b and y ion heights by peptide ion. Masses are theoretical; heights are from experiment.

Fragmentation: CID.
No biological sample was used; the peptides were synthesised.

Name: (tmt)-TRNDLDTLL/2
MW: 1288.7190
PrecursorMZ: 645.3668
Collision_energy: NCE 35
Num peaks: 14
245.186 1 y2+
358.698 31 b4++
415.240 5 b5++
472.754 100 b6++
487.319 1 b2+
523.277 28 b7++
574.345 1 y5+
579.819 45 b8++
601.362 1 b3+
716.389 7 b4+
829.473 1 b5+
944.500 4 b6+
1045.548 4 b7+
1158.632 1 b8+

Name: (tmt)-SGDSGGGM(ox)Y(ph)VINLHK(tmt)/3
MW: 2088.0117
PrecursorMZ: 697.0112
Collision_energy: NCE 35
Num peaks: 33
257.171 19 y2++
313.713 12 y3++
317.202 6 b1+
370.734 28 y4++
374.224 6 b2+
376.276 100 y1+
427.276 9 y5++
476.811 6 y6++
489.251 69 b3+
513.335 97 y2+
576.283 16 b4+
598.326 12 y7++
626.419 34 y3+
633.304 44 b5+
671.843 34 y8++
690.326 22 b6+
700.354 6 y9++
728.865 9 y10++
740.462 50 y4+
747.347 28 b7+
757.375 28 y11++
800.891 62 y12++
853.546 28 y5+
857.379 28 b14++
858.405 6 y13++
886.916 6 y14++
894.382 19 b8+
952.614 6 y6+
1137.412 16 b9+
1236.481 44 b10+
1349.565 9 b11+
1463.608 6 b12+
1576.692 3 b13+

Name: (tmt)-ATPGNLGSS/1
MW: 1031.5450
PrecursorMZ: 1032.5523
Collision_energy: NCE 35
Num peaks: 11
301.207 10 b1+
402.255 63 b2+
499.308 2 b3+
534.252 1 y6+
556.329 9 b4+
631.305 100 y7+
670.372 66 b5+
732.352 45 y8+
783.456 84 b6+
840.478 48 b7+
927.510 74 b8+

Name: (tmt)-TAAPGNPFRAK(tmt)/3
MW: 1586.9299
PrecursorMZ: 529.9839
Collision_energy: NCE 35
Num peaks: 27
188.642 3 y1++
224.160 2 y2++
302.211 3 y3++
331.218 20 b1+
375.745 5 y4++
376.276 39 y1+
402.255 28 b2+
424.271 33 y5++
447.313 71 y2+
473.292 100 b3+
481.293 4 y6++
509.803 6 y7++
558.330 55 y8++
570.345 2 b4+
571.319 20 b9++
593.848 27 y9++
603.414 3 y3+
606.838 11 b10++
627.366 21 b5+
629.367 54 y10++
741.409 72 b6+
750.482 1 y4+
847.535 7 y5+
961.578 5 y6+
985.530 3 b8+
1018.600 1 y7+
1115.652 11 y8+

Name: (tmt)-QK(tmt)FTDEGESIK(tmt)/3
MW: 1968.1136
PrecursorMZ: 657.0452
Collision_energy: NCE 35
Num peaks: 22
358.229 7 b1+
376.276 12 y1+
431.781 4 b3++
482.305 4 b4++
489.360 7 y2+
503.766 2 y7++
539.818 100 b5++
576.392 15 y3+
604.340 23 b6++
632.851 5 b7++
697.372 25 b8++
705.434 4 y4+
740.888 14 b9++
762.456 15 y5+
797.430 5 b10++
806.453 12 y10++
862.555 2 b3+
891.498 26 y6+
1006.525 3 y7+
1078.630 3 b5+
1107.573 2 y8+
1254.641 2 y9+

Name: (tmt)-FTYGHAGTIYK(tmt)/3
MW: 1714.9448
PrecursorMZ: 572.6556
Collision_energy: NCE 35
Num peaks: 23
188.642 1 y1++
376.276 27 y1+
377.239 6 b1+
405.750 4 y5++
418.219 80 b5++
441.268 2 y6++
453.737 44 b6++
482.248 35 b7++
509.798 9 y7++
532.772 39 b8++
538.309 6 y8++
539.339 100 y2+
589.314 18 b9++
641.350 5 b3+
652.423 30 y3+
670.845 20 b10++
698.371 24 b4+
753.471 13 y4+
810.492 38 y5+
835.430 21 b5+
881.529 13 y6+
906.467 4 b6+
1018.588 1 y7+

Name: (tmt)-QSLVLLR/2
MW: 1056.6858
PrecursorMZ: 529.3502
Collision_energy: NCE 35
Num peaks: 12
175.119 34 y1+
288.203 7 y2+
358.229 25 b1+
401.287 5 y3+
445.261 11 b2+
500.355 9 y4+
558.345 23 b3+
613.440 9 y5+
657.413 73 b4+
700.472 46 y6+
770.497 100 b5+
883.581 58 b6+

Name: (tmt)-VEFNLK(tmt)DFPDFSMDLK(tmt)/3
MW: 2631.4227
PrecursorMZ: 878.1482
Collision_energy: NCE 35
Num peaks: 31
329.239 3 b1+
376.276 5 y1+
458.281 5 b2+
489.360 21 y2+
595.371 5 b6++
604.387 7 y3+
605.350 3 b3+
652.884 100 b7++
719.393 4 b4+
726.419 24 b8++
735.427 4 y4+
774.945 2 b9++
822.459 6 y5+
832.477 63 b5+
900.984 2 y11++
905.993 4 b11++
949.509 5 b12++
957.526 3 y12++
969.528 27 y6+
1014.547 4 y13++
1072.542 42 b14++
1084.555 3 y7+
1088.082 9 y14++
1129.084 4 b15++
1152.603 9 y15++
1181.607 17 y8+
1189.734 1 b6+
1304.761 5 b7+
1328.676 20 y9+
1443.703 2 y10+
1451.830 2 b8+

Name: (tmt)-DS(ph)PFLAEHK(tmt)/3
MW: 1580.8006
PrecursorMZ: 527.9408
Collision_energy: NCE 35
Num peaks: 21
257.171 51 y2++
321.692 8 y3++
345.197 24 b1+
357.211 49 y4++
376.276 65 y1+
413.753 100 y5++
487.287 10 y6++
512.195 39 b2+
513.335 80 y2+
535.813 65 y7++
603.773 14 b8++
609.248 2 b3+
619.313 16 y8++
642.377 20 y3+
713.414 38 y4+
756.317 39 b4+
826.498 3 y5+
869.401 30 b5+
940.438 11 b6+
1069.480 14 b7+
1070.620 6 y7+